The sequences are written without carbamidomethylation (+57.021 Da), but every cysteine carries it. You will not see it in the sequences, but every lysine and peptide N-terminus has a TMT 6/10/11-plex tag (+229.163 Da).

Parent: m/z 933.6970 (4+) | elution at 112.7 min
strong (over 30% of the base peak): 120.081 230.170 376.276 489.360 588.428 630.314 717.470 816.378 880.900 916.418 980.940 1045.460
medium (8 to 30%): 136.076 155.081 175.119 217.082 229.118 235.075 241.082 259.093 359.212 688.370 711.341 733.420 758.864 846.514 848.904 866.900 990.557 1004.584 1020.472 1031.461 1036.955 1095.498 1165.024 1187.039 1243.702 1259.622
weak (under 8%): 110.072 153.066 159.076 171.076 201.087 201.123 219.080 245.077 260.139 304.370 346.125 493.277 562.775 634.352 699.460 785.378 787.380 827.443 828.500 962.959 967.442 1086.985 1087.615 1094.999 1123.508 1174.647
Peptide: ELTDRNWDQEDEAEEVGTFSM[Oxidation]ASEEVLK [99%]
Theoretical neutral mass: 3730.7562 Da
Cleavages seen: 17 of 27
From protein: Nuclear pore complex protein Nup50 (NUP50, Q9UKX7)
Location: 9-36
Organism: Homo sapiens
Precursor neutral mass: 3730.759 Da
Residues whose order the peaks leave open: L2-D4, R5-D8, Q9-E10, T18-M21, A22-S23
Peak assignments: 120.081 -> imm. F; 159.076 -> GT internal; 201.087 -> EA internal; 201.123 -> EV-CO internal; 217.082 -> TD internal; 219.080 -> M[Oxidation]A internal; 229.118 -> EV internal; 230.170 -> intact tag; 235.075 -> SM[Oxidation] internal; 241.082 -> EE-H2O internal; 245.077 -> ED internal; 259.093 -> EE internal; 346.125 -> SEE internal; 359.212 -> b1+; 376.276 -> y1+; 489.360 -> y2+; 588.428 -> y3+; 630.314 -> b8++; 688.370 -> b4+; 699.460 -> y4-H2O+; 717.470 -> y4+; 758.864 -> b10++; 816.378 -> b11++; 827.443 -> b5-NH3+; 828.500 -> y5-H2O+; 846.514 -> y5+; 880.900 -> b12++; 916.418 -> b13++; 980.940 -> b14++; 1004.584 -> y7+; 1036.955 -> b15-NH3++; 1045.460 -> b15++; 1087.615 -> y8-CH4SO+; 1094.999 -> b16++; 1095.498 -> b16++ iso1; 1123.508 -> b17++; 1165.024 -> b18-H2O++; 1174.647 -> y9-CH4SO+; 1259.622 -> b8+

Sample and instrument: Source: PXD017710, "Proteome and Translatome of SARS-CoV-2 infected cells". The sample was prepared from Homo sapiens. The protease used was trypsin. Mass spectrometer Q Exactive HF, fragmentation HCD.